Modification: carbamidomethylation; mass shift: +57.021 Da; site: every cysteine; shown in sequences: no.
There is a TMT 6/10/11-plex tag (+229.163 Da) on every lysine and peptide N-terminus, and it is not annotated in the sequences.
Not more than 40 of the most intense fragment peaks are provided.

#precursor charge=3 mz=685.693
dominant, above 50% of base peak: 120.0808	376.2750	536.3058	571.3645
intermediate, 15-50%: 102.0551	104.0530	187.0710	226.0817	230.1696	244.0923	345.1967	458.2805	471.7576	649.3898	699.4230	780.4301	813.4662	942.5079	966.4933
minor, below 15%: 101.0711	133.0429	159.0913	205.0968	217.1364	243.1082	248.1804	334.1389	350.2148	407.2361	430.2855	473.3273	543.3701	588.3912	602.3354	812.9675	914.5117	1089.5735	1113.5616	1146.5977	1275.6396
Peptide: DLLQNEFGEMLCK
ID confidence: high
Cleavages seen: 12 of 12
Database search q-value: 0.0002
Species: Oreochromis niloticus
Residues the ladder does not order: none
Fragment annotation: 101.0711 imm. Q; 102.0551 imm. E; 104.0530 imm. M; 120.0808 imm. F; 133.0429 imm. C(cam); 187.0710 internal GE; 205.0968 internal FG; 226.0817 internal NE-H2O; 230.1696 whole tag; 243.1082 internal QN; 244.0923 internal NE; 334.1389 internal EFG; 345.1967 b1; 376.2750 y1; 430.2855 a2; 458.2805 b2; 536.3058 y2; 543.3701 a3; 571.3645 b3; 649.3898 y3; 699.4230 b4; 780.4301 y4; 813.4662 b5; 914.5117 a6; 942.5079 b6; 966.4933 y6; 1089.5735 b7; 1113.5616 y7; 1146.5977 b8; 1275.6396 b9

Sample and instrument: The analysed material came from Oreochromis niloticus niloticus. Experimental condition: fraction: 10. Protein digestion was performed with trypsin. The fragmentation method was HCD, and the measurements were made on Q Exactive.